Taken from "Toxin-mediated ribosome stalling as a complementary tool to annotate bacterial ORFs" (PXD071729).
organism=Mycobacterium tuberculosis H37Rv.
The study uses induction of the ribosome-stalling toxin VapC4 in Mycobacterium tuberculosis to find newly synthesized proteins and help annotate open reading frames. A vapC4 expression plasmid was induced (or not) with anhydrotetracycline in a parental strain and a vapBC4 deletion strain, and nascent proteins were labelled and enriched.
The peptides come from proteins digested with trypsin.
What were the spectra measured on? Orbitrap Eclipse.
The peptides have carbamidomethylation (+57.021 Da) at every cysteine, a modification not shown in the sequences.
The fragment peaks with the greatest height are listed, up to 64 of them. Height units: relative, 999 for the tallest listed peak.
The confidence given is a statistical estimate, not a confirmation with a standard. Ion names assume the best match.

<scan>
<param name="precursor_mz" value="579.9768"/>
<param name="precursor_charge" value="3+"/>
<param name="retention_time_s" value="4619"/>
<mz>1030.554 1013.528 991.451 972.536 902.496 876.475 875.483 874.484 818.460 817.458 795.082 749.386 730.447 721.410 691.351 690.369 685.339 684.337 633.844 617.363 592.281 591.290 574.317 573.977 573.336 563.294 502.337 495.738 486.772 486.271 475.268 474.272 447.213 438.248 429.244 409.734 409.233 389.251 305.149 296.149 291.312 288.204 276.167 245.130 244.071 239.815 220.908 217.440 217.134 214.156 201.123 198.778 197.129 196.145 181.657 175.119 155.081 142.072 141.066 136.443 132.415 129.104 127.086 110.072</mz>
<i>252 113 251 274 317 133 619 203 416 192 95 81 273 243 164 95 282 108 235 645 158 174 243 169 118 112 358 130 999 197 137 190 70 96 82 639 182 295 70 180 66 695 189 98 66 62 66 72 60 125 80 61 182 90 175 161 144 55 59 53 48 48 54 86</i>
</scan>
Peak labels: 110.072 = imm(H), 175.119 = y1, 214.156 = a2, 276.167 = y2, 296.149 = b5-H2O(2+), 389.251 = y3, 495.738 = b9-H2O(2+), 502.337 = y4, 573.977 = prec-H2O(3+), 574.317 = prec-H2O(3+) 13C, 591.290 = b5-H2O, 617.363 = y5, 633.844 = y11(2+), 730.447 = y6, 902.496 = y8, 991.451 = b9-NH3, 1013.528 = y9-NH3, 1030.554 = y9
Best hit: QLTEHVQGDIDLITR - almost certain, 99%
Modified residues: none
Elemental formula: C74H124N22O26
Intensity explained: 34%
From protein: Iron-dependent repressor IdeR (ideR, P9WMH1)
Taxon: Mycobacterium tuberculosis
Neutral mass: 1736.909 Da
Further peaks fit a co-eluting peptide: ADPGPFVADLR, 2+, precursor 579.30. Ions: 288.204 = y2, 573.336 = y5, 684.337 = b7, 817.458 = y7, 874.484 = y8